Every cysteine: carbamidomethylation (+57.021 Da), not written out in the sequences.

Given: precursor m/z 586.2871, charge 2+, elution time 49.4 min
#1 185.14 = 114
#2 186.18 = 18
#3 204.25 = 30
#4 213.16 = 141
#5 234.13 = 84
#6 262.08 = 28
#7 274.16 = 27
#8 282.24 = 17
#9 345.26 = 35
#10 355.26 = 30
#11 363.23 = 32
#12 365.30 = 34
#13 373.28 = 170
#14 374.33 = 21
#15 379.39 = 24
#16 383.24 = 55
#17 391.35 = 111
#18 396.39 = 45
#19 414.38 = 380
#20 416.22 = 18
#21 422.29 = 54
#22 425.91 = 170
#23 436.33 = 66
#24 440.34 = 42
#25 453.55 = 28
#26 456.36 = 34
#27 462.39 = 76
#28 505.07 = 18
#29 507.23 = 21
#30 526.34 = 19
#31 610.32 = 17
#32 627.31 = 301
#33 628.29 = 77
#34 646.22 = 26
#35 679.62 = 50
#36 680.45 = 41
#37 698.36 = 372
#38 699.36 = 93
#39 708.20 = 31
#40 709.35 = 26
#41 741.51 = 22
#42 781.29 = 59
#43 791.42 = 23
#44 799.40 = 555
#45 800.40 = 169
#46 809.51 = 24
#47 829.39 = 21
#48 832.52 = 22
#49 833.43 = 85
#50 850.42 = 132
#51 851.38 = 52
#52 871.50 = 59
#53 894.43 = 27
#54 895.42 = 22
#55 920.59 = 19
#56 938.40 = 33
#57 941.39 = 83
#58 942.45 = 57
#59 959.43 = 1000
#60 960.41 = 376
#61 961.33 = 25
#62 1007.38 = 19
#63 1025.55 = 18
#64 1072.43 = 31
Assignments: 234.13 is y2; 363.23 is y3; 526.34 is y4; 627.31 is y5; 698.36 is y6; 799.40 is y7; 959.43 is y8; 1072.43 is y9; 213.16 is b2; 373.28 is b3; 646.22 is b6; 809.51 is b7; 938.40 is b8; 1025.55 is b9; 610.32 is y5-NH3; 391.35 is y7-H2O^2+; 941.39 is y8-H2O; 355.26 is b3-H2O; 456.36 is b4-H2O; 791.42 is b7-H2O; 185.14 is a2; 374.33 is b3 M+1; 699.36 is y6 M+1; 800.40 is y7 M+1; 960.41 is y8 M+1
Top hit: VLCTATYESK
Est. probability: 0.99
Mods: only the fixed ones
Theoretical neutral mass: 1170.5591 Da
Error: +0.5 ppm
Matched intensity: 66%
Bonds covered: 9 of 9
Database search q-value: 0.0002

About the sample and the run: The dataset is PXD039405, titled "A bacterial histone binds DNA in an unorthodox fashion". The digest was prepared with trypsin. Fragmentation was done with CID. The fragment scans are low resolution (about ±0.5 m/z).